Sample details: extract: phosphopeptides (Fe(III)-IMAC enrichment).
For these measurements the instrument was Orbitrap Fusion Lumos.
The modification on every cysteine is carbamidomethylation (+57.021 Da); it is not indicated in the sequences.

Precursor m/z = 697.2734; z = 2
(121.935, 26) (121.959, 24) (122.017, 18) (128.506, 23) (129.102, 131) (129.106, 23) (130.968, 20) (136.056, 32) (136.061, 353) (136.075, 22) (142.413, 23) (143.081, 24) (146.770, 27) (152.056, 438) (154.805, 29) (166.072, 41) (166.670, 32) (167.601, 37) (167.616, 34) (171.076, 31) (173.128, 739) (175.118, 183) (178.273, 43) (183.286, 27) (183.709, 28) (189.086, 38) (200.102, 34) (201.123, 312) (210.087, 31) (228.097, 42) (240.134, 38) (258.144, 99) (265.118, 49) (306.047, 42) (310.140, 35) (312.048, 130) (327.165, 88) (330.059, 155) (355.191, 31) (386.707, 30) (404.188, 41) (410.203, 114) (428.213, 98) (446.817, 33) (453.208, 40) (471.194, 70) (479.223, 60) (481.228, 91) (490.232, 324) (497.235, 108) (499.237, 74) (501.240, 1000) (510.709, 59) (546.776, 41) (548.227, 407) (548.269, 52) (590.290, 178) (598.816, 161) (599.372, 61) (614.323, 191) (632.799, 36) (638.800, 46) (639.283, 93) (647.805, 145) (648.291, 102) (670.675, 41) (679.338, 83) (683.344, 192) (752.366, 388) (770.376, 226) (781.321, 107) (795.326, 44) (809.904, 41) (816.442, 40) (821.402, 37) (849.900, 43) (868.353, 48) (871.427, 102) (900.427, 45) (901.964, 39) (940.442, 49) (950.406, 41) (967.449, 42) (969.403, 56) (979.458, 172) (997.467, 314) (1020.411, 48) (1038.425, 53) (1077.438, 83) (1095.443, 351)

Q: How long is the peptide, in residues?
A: Residues: 12.

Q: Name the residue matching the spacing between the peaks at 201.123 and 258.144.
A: Delta = 57.021; match: glycine (G) (residue mass 57.021).

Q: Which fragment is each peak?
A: y1 at 175.118, y3 at 404.188, y4 at 501.240, y5 at 614.323, y6 at 781.321, y7 at 868.353, y8 at 969.403, b2 at 201.123, b3 at 258.144, y6-H3PO4 at 683.344, y7-H3PO4 at 770.376, y8-H3PO4 at 871.427, y9-H3PO4 at 1038.425, y10-H3PO4 at 1095.443, y10-H3PO4²⁺ at 548.227, b3-H2O at 240.134, b4-H3PO4 at 327.165, b5-H3PO4 at 428.213, b8-H3PO4 at 795.326, a2 at 173.128, int(TS-H2O) at 171.076, int(TS) at 189.086

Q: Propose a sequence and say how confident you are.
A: SLGS(+79.97)TSS(+79.97)LPNDR (98%)

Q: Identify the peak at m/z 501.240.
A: Ion: y4. m/z: 501.240. Corresponds to the last 4 residues (PNDR), charge 1+.